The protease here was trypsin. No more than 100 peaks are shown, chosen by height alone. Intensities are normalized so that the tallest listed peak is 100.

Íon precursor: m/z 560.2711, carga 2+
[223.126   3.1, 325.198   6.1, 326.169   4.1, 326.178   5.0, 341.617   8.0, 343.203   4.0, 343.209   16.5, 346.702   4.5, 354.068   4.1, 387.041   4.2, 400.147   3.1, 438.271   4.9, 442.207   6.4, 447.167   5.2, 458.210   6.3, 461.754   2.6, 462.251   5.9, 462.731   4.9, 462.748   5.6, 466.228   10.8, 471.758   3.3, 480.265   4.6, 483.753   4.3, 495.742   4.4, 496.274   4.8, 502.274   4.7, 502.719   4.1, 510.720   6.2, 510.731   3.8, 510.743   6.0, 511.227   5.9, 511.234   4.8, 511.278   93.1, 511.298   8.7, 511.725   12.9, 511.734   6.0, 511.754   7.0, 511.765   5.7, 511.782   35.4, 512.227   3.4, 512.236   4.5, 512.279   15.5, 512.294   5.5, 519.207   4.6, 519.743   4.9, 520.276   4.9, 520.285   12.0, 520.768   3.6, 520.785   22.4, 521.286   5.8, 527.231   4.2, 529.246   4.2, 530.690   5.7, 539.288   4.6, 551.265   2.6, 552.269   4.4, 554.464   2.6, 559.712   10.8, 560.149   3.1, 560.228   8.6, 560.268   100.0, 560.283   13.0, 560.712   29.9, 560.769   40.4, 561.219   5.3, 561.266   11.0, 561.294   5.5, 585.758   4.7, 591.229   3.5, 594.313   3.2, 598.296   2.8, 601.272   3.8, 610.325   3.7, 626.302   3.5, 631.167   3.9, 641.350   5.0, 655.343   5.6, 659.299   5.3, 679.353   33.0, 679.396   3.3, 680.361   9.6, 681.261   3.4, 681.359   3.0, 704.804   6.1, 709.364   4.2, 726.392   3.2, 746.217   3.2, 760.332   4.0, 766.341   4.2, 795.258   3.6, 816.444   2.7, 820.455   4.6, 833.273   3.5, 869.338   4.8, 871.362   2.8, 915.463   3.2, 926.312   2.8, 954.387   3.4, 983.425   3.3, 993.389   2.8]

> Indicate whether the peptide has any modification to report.
Yes, modified as follows: phosphorylation on S7.

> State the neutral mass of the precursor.
1118.528 Da [(m/z − 1.00728) × 2].

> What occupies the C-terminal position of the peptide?
Arginine, i.e. R.

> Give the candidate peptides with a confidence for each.
TSPRPAS[+79.9663]PAR (firm)

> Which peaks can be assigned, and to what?
  325.198 y3-H2O
  326.178 y3-NH3
  343.209 y3
  466.228 y8(2+)
  511.278 prec-H3PO4(2+)
  511.298 a5
  539.288 b5
  551.265 prec-H2O(2+)
  560.268 prec(2+)
  560.769 prec(2+) M+1
  561.266 prec(2+) M+2
  610.325 b6
  679.353 b7-H3PO4
  680.361 b7-H3PO4 M+1
  681.359 b7-H3PO4 M+2

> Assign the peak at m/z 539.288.
That's b5 at m/z 539.288, in other words the first 5 residues (TSPRP), charge 1+.